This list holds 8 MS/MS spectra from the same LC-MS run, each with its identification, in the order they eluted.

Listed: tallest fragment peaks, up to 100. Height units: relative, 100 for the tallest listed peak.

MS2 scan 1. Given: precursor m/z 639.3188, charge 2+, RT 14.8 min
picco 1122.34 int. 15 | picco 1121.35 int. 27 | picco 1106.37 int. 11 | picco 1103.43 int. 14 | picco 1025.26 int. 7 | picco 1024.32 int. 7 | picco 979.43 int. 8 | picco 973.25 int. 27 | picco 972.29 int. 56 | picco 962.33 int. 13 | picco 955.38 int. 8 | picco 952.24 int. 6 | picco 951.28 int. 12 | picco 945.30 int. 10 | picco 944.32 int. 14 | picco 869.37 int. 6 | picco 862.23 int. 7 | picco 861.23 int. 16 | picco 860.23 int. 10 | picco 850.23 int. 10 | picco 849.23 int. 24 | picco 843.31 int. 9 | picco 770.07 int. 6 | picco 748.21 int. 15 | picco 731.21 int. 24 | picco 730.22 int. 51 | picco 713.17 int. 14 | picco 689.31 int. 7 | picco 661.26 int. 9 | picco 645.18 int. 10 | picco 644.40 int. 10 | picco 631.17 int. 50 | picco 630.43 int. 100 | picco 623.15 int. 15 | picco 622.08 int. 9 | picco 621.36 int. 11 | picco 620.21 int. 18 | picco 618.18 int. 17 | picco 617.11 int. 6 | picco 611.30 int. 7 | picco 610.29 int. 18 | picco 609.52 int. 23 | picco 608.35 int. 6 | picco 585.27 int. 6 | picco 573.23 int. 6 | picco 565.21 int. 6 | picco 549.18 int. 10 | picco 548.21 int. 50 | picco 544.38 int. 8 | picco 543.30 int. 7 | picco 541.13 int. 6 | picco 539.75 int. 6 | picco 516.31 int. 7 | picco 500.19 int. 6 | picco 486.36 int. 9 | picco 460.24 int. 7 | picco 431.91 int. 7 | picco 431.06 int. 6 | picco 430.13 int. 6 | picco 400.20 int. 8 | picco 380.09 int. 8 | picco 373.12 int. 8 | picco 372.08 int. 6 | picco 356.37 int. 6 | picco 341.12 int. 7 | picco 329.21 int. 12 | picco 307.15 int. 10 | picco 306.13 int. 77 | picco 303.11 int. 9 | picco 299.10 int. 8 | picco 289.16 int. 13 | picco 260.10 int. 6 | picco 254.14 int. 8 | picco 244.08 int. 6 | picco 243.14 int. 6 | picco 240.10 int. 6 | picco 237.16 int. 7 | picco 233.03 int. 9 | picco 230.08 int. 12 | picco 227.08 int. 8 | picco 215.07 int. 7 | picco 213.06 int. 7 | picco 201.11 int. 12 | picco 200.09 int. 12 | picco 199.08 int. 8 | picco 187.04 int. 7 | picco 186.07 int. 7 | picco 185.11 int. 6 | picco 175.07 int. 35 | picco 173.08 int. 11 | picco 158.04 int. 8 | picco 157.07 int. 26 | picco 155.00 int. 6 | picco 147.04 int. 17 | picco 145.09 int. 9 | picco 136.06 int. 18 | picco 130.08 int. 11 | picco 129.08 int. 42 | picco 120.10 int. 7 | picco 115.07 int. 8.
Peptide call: RPYPTDIEMR (confident)
Monoisotopic mass: 1276.6234 Da
Explained intensity: 50%
Peak labels:
- a1+, 129.08
- imm(Y), 136.06
- y1-H2O+, 157.07
- y1+, 175.07
- b2-NH3+, 237.16
- b2+, 254.14
- y2+, 306.13
- b3-NH3+, 400.20
- y4+, 548.21
- y4+ isotope, 549.18
- precursor-H2O++, 630.43
- precursor-NH3++, 631.17
- b6-NH3+, 713.17
- b6+, 730.22
- b6+ isotope, 731.21
- b7+, 843.31
- y7+, 861.23
- y7+ isotope, 862.23
- b8-NH3+, 955.38
- b8+, 972.29
- b8+ isotope, 973.25
- y8+, 1024.32
- b9+, 1103.43
- y9+, 1121.35
- y9+ isotope, 1122.34

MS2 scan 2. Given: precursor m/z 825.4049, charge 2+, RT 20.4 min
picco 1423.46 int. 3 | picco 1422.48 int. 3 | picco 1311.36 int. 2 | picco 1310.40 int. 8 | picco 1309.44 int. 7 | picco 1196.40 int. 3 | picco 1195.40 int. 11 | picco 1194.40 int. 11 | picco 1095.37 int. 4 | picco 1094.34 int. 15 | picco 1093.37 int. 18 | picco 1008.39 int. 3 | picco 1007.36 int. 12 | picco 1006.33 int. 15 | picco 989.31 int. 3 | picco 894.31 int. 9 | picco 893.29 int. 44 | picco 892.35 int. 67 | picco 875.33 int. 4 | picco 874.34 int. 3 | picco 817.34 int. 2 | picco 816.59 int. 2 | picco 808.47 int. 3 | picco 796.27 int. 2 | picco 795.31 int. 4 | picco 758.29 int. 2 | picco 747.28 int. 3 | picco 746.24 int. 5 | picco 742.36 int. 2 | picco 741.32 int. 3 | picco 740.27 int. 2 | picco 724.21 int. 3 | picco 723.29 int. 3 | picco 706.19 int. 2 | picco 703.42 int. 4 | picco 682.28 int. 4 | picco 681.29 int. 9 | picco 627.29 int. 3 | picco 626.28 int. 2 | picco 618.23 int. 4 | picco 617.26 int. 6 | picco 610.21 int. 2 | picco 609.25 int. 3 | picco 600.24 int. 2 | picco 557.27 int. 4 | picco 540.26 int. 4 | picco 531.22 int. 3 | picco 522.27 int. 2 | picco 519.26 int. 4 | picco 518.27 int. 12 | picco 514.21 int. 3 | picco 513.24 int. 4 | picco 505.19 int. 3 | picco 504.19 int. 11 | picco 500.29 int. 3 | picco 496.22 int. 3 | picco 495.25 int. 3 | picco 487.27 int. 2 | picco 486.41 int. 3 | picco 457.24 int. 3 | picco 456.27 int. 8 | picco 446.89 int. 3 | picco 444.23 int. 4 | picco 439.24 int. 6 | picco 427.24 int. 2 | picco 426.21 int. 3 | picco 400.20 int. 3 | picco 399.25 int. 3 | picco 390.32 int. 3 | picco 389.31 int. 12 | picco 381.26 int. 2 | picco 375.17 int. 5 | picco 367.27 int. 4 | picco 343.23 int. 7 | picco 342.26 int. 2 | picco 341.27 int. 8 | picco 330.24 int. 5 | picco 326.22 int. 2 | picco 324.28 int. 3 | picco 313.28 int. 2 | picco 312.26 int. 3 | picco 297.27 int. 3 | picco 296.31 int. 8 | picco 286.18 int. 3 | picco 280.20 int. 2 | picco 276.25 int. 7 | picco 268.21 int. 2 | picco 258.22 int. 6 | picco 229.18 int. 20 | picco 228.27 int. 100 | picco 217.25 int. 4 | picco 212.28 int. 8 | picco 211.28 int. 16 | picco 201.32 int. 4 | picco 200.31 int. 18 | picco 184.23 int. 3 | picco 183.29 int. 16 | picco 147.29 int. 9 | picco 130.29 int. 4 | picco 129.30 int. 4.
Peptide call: LNLDTSNPNYELEK (confident)
Monoisotopic mass: 1648.7944 Da
Explained intensity: 63%
Peak labels:
- y1+, 147.29
- a2+, 200.31
- b2-NH3+, 211.28
- b2+, 228.27
- y2-H2O+, 258.22
- y2+, 276.25
- b3-NH3+, 324.28
- b3+, 341.27
- y3+, 389.31
- y3+ isotope, 390.32
- b4-NH3+, 439.24
- b4+, 456.27
- b4+ isotope, 457.24
- y4-H2O+, 500.29
- y8++, 504.19
- y4+, 518.27
- y4+ isotope, 519.26
- b5-NH3+, 540.26
- b5+, 557.27
- b6-H2O+, 626.28
- b6-NH3+, 627.29
- y5+, 681.29
- y5+ isotope, 682.28
- b7-H2O+, 740.27
- b7-NH3+, 741.32
- b7+, 758.29
- y6+, 795.31
- y6+ isotope, 796.27
- y7-H2O+, 874.34
- y7+, 892.35
- y7+ isotope, 893.29
- y8+, 1006.33
- y8+ isotope, 1007.36
- y9+, 1093.37
- y9+ isotope, 1094.34
- y10+, 1194.40

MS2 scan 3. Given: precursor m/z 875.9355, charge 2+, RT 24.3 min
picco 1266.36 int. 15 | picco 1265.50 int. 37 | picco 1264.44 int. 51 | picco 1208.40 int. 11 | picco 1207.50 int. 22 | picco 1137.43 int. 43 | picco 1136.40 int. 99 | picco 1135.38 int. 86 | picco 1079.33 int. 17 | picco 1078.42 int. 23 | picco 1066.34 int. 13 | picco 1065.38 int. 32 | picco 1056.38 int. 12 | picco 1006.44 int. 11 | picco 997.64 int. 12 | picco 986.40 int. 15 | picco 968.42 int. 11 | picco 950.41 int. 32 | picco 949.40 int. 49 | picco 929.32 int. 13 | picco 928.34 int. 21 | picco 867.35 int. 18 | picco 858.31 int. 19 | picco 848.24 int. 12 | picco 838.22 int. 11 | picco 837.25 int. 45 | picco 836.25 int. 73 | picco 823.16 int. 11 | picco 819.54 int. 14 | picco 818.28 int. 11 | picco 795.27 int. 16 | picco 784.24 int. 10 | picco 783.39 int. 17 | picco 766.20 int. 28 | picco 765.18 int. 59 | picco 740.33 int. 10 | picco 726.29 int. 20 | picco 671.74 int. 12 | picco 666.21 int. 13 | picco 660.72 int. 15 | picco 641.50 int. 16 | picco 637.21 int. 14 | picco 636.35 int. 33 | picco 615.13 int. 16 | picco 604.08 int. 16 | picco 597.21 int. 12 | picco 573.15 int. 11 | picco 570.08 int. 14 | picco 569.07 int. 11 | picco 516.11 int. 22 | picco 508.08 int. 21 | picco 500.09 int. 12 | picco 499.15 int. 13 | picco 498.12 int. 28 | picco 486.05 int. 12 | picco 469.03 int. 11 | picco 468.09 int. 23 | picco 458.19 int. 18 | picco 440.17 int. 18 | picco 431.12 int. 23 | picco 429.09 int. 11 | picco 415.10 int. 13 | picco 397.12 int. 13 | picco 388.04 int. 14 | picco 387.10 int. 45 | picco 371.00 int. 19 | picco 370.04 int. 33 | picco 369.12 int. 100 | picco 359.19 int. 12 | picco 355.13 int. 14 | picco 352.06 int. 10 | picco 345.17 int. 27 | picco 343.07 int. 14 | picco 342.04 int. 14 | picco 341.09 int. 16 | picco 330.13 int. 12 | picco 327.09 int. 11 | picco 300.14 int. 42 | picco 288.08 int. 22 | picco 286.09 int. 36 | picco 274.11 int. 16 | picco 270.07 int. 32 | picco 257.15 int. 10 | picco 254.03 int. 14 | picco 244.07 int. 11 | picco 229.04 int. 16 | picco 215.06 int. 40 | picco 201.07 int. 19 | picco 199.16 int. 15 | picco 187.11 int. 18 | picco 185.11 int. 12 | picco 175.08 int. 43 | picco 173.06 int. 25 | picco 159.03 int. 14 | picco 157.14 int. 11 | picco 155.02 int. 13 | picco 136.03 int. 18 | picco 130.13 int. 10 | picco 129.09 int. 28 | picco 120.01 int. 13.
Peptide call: ALDMLAAHYVQEAYR (confident)
Monoisotopic mass: 1749.8508 Da
Explained intensity: 27%
Peak labels:
- imm(Y), 136.03
- a2+ or y1-H2O+, 157.14
- y1+, 175.08
- b2+, 185.11
- b3+, 300.14
- b4+, 431.12
- a5+, 516.11
- b6-H2O+, 597.21
- b6+, 615.13
- y5+, 666.21
- y12++, 726.29
- y6+, 765.18
- y6+ isotope, 766.20
- b8+, 823.16
- y7+, 928.34
- y7+ isotope, 929.32
- b9-H2O+, 968.42
- b9+, 986.40
- y8+, 1065.38
- y8+ isotope, 1066.34
- y9+, 1136.40
- y9+ isotope, 1137.43
- y10+, 1207.50
- y10+ isotope, 1208.40

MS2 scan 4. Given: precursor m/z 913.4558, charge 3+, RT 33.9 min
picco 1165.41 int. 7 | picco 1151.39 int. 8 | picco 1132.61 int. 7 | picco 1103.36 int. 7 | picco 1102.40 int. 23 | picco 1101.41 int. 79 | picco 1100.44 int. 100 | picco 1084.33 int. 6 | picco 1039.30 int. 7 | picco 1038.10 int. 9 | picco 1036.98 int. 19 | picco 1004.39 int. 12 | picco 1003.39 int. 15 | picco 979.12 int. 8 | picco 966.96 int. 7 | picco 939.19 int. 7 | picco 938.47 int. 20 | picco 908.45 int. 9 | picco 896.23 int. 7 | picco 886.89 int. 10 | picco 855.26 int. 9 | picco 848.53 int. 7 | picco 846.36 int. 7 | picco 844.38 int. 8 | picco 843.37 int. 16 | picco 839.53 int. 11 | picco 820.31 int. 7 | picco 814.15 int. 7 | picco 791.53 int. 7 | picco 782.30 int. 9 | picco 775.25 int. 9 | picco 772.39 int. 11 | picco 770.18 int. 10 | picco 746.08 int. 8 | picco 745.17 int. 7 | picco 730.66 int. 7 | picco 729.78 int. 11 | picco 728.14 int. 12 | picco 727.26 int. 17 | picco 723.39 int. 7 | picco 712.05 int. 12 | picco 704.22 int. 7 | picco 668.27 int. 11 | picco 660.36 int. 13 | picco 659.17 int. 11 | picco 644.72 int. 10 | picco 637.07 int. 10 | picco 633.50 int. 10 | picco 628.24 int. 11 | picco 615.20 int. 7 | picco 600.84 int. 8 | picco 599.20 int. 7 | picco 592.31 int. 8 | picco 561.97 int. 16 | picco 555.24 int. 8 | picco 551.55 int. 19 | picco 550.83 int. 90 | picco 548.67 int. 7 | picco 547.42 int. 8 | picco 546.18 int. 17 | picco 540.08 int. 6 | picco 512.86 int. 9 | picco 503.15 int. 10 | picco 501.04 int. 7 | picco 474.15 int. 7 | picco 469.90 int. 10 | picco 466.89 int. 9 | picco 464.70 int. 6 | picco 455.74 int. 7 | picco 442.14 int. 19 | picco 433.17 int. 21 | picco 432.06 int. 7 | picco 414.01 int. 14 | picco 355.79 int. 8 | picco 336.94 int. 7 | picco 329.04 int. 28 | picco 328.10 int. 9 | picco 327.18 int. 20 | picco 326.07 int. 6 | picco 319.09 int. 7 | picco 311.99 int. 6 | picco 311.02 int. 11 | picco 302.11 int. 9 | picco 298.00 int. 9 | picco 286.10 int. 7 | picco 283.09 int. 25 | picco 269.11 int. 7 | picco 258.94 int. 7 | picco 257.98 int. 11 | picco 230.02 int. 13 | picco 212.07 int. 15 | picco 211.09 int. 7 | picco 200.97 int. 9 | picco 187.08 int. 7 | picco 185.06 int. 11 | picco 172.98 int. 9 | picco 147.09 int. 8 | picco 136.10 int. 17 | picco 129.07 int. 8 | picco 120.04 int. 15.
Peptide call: YFPNDPGFVGATDSAVPC[Carbamidomethyl]AILLNTAK (confident)
Monoisotopic mass: 2737.3422 Da
Explained intensity: 38%
Peak labels:
- imm(F), 120.04
- y1+, 147.09
- y2-NH3+, 200.97
- a2+, 283.09
- b2+, 311.02
- y3+, 319.09
- y4+, 433.17
- y5+, 546.18
- y10++, 550.83
- b5+, 637.07
- y6+, 659.17
- b15++, 770.18
- y7+, 772.39
- y8+, 843.37
- y8+ isotope, 844.38
- y9+, 1003.39
- y9+ isotope, 1004.39
- y10+, 1100.44
- y10+ isotope, 1101.41
- b11+, 1165.41

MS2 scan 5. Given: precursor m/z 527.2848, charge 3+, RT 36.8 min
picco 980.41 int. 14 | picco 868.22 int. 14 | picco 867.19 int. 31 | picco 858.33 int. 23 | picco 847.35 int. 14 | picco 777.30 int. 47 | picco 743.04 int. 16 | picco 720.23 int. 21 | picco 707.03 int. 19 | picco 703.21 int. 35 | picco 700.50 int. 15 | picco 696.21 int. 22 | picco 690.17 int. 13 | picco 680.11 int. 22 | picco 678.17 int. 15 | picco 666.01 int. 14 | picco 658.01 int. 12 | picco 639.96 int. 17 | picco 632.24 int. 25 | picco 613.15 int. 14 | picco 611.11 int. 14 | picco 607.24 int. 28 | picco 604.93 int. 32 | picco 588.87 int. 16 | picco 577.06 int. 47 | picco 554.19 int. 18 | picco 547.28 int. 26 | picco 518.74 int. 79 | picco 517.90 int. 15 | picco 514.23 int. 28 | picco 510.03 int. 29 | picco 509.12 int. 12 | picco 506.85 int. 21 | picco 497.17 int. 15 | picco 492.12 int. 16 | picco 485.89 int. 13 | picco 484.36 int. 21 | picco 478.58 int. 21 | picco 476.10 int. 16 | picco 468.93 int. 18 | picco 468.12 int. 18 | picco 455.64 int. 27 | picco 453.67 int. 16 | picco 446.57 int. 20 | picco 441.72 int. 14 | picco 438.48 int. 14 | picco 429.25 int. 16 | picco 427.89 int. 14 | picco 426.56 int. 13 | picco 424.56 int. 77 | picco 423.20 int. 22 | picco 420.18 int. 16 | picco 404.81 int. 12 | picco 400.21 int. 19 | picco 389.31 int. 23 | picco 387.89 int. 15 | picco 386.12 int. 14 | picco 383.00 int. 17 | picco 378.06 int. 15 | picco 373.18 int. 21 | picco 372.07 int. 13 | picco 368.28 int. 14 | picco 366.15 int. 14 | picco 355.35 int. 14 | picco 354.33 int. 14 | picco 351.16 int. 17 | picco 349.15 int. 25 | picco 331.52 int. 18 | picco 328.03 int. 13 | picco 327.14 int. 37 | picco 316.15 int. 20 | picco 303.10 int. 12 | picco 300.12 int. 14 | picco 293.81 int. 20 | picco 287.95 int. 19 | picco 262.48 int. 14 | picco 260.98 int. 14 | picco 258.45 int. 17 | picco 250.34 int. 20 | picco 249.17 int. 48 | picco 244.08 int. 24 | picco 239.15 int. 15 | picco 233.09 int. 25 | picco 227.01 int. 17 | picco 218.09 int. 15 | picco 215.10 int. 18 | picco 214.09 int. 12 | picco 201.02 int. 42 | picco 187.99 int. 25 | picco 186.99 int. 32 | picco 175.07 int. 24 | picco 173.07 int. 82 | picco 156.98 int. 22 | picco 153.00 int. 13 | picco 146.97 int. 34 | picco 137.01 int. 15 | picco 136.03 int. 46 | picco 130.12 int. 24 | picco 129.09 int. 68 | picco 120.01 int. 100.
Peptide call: SLSVVNIFLEEMAK (confident)
Monoisotopic mass: 1578.8327 Da
Explained intensity: 21%
Peak labels:
- imm(F), 120.01
- y1-H2O+, 129.09
- y1+, 146.97
- a2+, 173.07
- b2+, 201.02
- y2+, 218.09
- b3+, 287.95
- y3+, 349.15
- y5+, 607.24
- y6+, 720.23
- y7+, 867.19
- y7+ isotope, 868.22
- y8+, 980.41

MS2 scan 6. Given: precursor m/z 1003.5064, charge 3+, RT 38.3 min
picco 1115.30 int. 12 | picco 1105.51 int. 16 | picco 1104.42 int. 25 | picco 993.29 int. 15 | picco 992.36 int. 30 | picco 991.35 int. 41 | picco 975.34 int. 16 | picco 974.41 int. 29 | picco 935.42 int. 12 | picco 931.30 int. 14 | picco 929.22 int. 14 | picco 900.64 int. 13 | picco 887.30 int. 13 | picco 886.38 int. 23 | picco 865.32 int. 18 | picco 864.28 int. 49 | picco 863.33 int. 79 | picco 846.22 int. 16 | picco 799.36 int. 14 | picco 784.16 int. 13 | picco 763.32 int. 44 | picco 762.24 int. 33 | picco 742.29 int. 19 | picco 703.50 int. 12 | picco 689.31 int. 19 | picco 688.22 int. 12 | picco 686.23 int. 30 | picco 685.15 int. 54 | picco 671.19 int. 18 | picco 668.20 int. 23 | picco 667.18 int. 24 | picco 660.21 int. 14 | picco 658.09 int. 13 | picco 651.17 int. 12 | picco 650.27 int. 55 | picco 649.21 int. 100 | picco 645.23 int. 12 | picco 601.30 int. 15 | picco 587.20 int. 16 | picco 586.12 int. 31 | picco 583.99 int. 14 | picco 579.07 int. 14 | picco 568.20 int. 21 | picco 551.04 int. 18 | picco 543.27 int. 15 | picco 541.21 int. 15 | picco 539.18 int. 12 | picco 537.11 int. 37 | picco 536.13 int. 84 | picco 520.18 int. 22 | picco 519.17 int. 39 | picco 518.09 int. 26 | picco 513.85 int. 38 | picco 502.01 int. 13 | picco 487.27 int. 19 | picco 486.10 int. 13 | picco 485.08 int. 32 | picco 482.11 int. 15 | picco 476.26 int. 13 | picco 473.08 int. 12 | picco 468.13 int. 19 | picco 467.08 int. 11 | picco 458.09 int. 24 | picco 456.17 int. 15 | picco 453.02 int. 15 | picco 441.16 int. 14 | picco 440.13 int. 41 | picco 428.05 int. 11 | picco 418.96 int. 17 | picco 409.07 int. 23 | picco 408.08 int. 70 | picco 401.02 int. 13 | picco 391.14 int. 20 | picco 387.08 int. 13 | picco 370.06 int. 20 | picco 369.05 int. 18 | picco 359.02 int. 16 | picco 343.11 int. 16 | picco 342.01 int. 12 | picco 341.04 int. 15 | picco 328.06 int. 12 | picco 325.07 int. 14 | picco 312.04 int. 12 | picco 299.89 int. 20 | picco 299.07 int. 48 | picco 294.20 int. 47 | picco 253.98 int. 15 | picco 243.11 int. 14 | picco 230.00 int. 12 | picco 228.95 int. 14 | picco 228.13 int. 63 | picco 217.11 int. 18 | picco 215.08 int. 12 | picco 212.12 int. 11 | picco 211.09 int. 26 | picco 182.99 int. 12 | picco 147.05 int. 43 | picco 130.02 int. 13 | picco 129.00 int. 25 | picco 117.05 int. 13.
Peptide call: VQAADTVGGSTGLESLTDSDLQTLLQNFK (confident)
Monoisotopic mass: 3007.4986 Da
Explained intensity: 49%
Peak labels:
- y1-H2O+, 129.00
- y1+, 147.05
- b2+, 228.13
- y2+, 294.20
- b3+, 299.07
- b4+, 370.06
- y3+, 408.08
- y3+ isotope, 409.07
- b5-H2O+, 467.08
- b5+, 485.08
- b5+ isotope, 486.10
- y4-H2O+, 518.09
- y4+, 536.13
- y4+ isotope, 537.11
- b6+, 586.12
- b6+ isotope, 587.20
- y5+, 649.21
- y5+ isotope, 650.27
- b7-H2O+, 667.18
- b7+, 685.15
- b7+ isotope, 686.23
- b8+, 742.29
- y6+, 762.24
- y7+, 863.33
- y7+ isotope, 864.28
- b10+ or b19-H2O++, 886.38
- y8+, 991.35
- y8+ isotope, 992.36
- y9+, 1104.42

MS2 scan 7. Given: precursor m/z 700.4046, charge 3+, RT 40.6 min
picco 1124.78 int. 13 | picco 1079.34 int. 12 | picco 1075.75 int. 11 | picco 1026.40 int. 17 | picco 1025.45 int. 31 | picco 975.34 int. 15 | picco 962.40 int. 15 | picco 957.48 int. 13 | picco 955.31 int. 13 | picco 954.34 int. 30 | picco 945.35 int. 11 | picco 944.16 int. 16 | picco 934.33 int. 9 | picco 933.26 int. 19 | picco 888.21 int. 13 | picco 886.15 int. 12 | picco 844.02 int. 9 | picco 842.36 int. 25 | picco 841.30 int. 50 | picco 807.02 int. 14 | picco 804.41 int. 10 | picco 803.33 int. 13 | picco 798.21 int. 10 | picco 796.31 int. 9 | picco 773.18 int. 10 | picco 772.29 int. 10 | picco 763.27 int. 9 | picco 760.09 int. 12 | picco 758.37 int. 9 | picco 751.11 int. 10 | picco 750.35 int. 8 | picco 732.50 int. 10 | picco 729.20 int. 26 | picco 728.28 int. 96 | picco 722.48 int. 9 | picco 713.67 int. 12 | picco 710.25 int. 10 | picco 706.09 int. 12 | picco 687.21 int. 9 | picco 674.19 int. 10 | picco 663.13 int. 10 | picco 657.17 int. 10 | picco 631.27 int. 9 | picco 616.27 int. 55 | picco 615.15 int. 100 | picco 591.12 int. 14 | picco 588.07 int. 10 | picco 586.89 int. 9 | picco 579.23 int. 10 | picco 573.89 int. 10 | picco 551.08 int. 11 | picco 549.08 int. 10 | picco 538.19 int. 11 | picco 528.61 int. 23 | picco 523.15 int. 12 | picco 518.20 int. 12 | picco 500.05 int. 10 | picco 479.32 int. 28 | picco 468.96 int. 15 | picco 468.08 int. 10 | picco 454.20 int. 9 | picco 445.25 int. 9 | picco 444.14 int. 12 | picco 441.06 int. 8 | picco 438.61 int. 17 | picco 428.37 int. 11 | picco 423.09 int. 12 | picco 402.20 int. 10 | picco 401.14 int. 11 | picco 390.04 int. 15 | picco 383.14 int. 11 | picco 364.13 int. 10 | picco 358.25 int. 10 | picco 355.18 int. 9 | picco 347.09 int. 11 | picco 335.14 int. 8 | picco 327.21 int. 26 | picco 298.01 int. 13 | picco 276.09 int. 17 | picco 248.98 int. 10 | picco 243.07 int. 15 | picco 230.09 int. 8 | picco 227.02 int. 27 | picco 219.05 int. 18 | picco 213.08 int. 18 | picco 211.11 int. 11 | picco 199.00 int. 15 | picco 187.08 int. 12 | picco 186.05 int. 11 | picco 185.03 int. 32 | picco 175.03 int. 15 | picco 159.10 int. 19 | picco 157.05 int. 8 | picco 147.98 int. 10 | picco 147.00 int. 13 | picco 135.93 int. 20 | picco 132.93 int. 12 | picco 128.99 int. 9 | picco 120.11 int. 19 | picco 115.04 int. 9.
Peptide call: IVNLYAETAVALLLPELEK (confident)
Monoisotopic mass: 2098.1926 Da
Explained intensity: 37%
Peak labels:
- imm(Y), 135.93
- y1+, 147.00
- a2+, 185.03
- b2+, 213.08
- y2+, 276.09
- b3+, 327.21
- y4+, 518.20
- y5+, 615.15
- b6+, 674.19
- y6+, 728.28
- y6+ isotope, 729.20
- b7+, 803.33
- y7+, 841.30
- y7+ isotope, 842.36
- y17++, 944.16
- y8+, 954.34
- y8+ isotope, 955.31
- b9+, 975.34
- y9+, 1025.45
- y9+ isotope, 1026.40

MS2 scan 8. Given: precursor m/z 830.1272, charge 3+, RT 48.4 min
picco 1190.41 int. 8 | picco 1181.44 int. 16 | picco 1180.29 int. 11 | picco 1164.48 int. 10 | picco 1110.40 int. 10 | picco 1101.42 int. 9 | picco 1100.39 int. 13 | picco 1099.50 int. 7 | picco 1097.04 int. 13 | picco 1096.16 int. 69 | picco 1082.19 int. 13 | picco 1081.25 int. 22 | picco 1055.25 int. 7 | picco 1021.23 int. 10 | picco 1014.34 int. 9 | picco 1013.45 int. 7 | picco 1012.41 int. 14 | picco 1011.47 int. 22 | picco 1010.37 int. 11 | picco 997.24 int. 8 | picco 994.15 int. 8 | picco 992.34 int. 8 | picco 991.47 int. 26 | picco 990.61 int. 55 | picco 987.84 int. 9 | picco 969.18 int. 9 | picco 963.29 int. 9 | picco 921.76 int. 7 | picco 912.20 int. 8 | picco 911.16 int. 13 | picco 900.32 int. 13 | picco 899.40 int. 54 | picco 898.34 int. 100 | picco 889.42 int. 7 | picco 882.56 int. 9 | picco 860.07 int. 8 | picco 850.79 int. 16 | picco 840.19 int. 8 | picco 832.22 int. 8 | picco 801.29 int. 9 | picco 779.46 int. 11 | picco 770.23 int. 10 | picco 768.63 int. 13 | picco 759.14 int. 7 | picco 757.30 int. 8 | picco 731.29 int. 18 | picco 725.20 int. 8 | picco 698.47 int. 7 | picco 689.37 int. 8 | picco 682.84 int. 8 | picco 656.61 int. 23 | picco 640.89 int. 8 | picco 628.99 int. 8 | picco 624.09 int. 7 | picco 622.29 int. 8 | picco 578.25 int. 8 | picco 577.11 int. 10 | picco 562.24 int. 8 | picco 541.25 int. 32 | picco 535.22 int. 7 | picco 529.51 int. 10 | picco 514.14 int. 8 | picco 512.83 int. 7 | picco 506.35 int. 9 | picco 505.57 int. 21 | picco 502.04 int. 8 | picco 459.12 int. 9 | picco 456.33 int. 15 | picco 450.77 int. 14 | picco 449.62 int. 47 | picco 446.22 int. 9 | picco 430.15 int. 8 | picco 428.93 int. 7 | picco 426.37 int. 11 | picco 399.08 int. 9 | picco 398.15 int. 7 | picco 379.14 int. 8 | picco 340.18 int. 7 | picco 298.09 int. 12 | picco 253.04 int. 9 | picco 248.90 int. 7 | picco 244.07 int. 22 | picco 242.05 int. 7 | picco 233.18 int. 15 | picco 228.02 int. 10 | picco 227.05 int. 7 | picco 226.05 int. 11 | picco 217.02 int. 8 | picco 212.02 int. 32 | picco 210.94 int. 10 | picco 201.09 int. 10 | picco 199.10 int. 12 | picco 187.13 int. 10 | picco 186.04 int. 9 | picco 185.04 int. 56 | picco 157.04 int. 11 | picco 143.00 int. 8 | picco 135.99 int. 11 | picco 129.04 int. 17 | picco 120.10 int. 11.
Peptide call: ALIPNPSAEEDAVAVIPLADNLKK (fairly confident)
Monoisotopic mass: 2487.3585 Da
Explained intensity: 32%
Peak labels:
- a2+, 157.04
- b2+, 185.04
- b3+, 298.09
- y8++, 449.62
- y4+, 502.04
- y12++, 640.89
- y7+, 801.29
- y17-H2O++, 889.42
- y8+ or y17++, 898.34
- y19++, 990.61
- y9+, 1011.47
- y9+ isotope, 1012.41
- y21++, 1096.16
- y10+, 1110.40
- y11+, 1181.44
- b12-H2O+, 1190.41

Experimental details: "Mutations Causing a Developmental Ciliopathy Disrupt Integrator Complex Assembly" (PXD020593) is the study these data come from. The study covers Drosophila melanogaster and Homo sapiens. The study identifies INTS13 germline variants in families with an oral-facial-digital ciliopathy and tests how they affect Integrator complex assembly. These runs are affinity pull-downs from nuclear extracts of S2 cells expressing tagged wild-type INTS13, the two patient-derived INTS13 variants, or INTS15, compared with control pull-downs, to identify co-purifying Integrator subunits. Experimental condition: strain: S2. Cleavage enzyme: trypsin. Data were collected on Orbitrap Fusion. Expect fragment mass errors of up to 0.5 m/z.